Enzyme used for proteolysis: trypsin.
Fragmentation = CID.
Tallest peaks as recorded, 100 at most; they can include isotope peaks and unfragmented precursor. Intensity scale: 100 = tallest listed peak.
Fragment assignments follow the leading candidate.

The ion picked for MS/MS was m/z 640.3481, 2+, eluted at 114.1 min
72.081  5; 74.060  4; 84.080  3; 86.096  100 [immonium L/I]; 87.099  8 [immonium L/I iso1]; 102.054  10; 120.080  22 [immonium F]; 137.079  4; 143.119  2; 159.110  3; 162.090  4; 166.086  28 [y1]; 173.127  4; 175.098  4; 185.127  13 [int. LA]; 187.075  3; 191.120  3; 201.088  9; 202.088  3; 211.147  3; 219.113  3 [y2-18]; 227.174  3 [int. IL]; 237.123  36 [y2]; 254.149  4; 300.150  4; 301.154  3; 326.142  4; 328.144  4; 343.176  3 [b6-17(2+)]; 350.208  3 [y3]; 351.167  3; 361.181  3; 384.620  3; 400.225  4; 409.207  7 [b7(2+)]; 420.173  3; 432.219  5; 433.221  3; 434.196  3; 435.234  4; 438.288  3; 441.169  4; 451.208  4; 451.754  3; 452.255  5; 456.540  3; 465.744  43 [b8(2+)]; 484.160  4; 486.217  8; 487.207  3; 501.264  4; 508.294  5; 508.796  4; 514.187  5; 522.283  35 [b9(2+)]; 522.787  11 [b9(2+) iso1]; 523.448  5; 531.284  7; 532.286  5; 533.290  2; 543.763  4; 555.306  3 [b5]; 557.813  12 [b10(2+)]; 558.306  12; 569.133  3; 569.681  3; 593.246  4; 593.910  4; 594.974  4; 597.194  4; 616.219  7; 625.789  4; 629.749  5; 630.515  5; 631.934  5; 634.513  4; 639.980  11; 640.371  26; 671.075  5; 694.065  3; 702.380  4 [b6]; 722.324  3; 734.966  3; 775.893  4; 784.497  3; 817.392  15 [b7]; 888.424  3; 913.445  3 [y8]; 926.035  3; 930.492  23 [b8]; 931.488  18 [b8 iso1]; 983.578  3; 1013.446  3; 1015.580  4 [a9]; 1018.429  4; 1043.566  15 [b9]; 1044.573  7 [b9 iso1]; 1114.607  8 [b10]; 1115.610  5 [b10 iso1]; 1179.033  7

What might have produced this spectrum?
RPIGMFDILAF (99%)

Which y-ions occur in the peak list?
y1, y2, y3 and y8.